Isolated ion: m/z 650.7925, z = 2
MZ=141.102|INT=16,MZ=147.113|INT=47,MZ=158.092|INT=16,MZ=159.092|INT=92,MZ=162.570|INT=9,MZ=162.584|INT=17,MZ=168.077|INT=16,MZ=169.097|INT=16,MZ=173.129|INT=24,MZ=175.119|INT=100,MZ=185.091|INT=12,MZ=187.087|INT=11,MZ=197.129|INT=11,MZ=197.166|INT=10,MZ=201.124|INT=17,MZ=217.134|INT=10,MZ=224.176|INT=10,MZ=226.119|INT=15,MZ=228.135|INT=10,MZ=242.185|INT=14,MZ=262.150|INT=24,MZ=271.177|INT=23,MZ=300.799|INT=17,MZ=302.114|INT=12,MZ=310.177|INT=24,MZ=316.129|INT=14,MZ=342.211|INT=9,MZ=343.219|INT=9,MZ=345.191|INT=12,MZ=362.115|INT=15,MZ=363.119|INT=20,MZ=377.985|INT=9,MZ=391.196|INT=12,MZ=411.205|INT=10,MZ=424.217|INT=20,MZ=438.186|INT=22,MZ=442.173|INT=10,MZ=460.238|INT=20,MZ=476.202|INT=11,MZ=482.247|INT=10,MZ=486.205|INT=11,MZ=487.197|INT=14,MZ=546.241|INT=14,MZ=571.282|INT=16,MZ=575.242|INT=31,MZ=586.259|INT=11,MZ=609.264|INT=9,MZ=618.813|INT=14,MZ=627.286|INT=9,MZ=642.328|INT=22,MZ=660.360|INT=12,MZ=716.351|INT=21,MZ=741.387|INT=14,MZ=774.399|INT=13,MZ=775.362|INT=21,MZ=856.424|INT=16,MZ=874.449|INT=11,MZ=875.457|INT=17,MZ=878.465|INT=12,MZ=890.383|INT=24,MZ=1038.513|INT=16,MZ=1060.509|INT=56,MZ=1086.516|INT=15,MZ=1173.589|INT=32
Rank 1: [Gln->pyro-Glu]-QLWDTVHC[Carbamidomethyl]MK, very strong, 99%
PTMs: cyclisation to pyroglutamate on the N-terminus and carbamidomethylation on C8
Error: -2.7 ppm
Explained intensity: 23%
Protein match: Glycogen [starch] synthase, liver (Gys2, P17625)
Residues: 388-397
Organism: Rattus norvegicus
Peak annotations:
m/z 147.11: y1
m/z 159.09: immonium W
m/z 197.13: a2
m/z 411.21: b3
m/z 438.19: y3
m/z 575.24: y4
m/z 609.26: b5-H2O
m/z 627.29: b5
m/z 775.36: y6
m/z 890.38: y7
Probable second peptide in the scan: KLGFDVAFNYK/2 at m/z 651.35, with b2 242.19, y2 310.18, y3 424.22, y5 642.33, y7 856.42, y9 1060.51

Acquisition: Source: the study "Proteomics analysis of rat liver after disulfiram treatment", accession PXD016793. Sample organism: Rattus norvegicus. Sample details: strain: Sprague-Dawley; material: liver; treatment: disulfiram; dose: 100 mg/kg body weight; medium: standard diet; time: 12 weeks. Enzyme used for proteolysis: trypsin. The instrument was Q Exactive, and the fragmentation method was HCD.